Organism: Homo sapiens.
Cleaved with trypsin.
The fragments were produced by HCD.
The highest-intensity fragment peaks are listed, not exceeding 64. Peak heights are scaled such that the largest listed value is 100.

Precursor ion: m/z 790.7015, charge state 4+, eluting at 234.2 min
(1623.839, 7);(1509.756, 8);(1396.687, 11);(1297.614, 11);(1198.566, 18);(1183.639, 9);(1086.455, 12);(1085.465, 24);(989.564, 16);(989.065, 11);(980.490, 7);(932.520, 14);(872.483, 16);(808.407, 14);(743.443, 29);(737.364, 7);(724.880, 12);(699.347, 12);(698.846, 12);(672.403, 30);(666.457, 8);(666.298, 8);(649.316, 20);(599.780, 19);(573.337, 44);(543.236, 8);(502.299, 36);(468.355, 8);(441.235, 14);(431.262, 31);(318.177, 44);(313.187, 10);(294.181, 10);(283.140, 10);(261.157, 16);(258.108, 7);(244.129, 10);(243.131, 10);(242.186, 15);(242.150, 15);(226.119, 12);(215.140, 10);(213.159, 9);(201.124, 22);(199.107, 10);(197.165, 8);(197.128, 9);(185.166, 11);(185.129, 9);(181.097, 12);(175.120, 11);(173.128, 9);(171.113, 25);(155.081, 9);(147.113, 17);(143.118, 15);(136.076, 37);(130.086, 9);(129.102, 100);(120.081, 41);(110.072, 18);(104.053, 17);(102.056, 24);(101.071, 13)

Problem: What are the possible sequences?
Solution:
#1 GTMTTGHNVADLVVILKILPTLEAVAALGNK: 99%

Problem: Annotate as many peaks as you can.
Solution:
102.056,E immonium
104.053,M immonium
110.072,H immonium
129.102,y1-H2O
130.086,y1-NH3
143.118,int(VA-CO)
147.113,y1
171.113,int(VA)
181.097,int(PT-H2O)
185.129,int(AL)
185.166,int(LV-CO)
197.128,int(TL-H2O)
199.107,int(PT)
213.159,int(LV)
215.140,int(TL)
242.150,int(AVA)
242.186,int(LK)
244.129,y2-NH3
261.157,y2
313.187,int(AVAA)
318.177,y3
431.262,y4
441.235,int(PTLE)
468.355,int(ILKI)
502.299,y5
543.236,b11(2+)
573.337,y6
599.780,b12(2+)
649.316,b13(2+)
672.403,y7
698.846,b14(2+)
699.347,b14(2+) 13C
743.443,y8
872.483,y9
932.520,b18(2+)
989.065,b19(2+)
989.564,b19(2+) 13C
1085.465,b11
1198.566,b12
1297.614,b13
1396.687,b14
1509.756,b15